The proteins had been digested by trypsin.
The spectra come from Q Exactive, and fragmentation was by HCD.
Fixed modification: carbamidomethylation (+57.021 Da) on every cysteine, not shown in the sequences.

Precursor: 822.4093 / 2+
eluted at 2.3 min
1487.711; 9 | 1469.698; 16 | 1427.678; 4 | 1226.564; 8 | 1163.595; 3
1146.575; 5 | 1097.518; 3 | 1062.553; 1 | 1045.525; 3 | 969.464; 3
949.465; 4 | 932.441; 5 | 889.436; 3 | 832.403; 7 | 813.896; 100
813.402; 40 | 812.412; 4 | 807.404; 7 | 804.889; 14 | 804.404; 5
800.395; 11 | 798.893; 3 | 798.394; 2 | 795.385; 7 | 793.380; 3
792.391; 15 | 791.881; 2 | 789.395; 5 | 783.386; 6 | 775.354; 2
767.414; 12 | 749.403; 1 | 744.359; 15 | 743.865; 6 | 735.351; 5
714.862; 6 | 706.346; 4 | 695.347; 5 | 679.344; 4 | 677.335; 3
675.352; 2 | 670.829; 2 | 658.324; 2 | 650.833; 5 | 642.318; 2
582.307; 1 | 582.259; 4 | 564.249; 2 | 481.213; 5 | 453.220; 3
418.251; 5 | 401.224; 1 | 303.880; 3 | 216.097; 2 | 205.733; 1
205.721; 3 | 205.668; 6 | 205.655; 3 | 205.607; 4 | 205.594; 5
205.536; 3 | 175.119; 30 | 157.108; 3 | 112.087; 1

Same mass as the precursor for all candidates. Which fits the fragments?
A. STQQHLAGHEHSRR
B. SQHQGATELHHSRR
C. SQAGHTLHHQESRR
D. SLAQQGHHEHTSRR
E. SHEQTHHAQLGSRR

Candidate C, SQAGHTLHHQESRR. Match counts for b and y ions: 9 for A, 10 for B, 21 for C, 5 for D and 5 for E.

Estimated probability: 99%
Identified fragments: {"imm R-NH3": 112.087, "y1-H2O": 157.108, "y1": 175.119, "b2": 216.097, "y3-NH3": 401.224, "y3": 418.251, "a5": 453.220, "b5": 481.213, "b6-H2O": 564.249, "b6": 582.259, "y9++": 582.307, "y10-NH3++": 642.318, "y10++": 650.833, "y5-NH3": 658.324, "y11-NH3++": 670.829, "y5": 675.352, "b7-H2O": 677.335, "y11++": 679.344, "b7": 695.347, "y12-NH3++": 706.346, "y12++": 714.862, "b13++": 735.351, "y6-NH3": 795.385, "a8": 804.404, "y6": 812.412, "parent-H2O++": 813.402, "parent-NH3++": 813.896, "b8": 832.403, "y7-NH3": 932.441, "y7": 949.465, "b9": 969.464, "y8-NH3": 1045.525, "y8": 1062.553, "b10": 1097.518, "y9-NH3": 1146.575, "y9": 1163.595, "b11": 1226.564, "b13": 1469.698}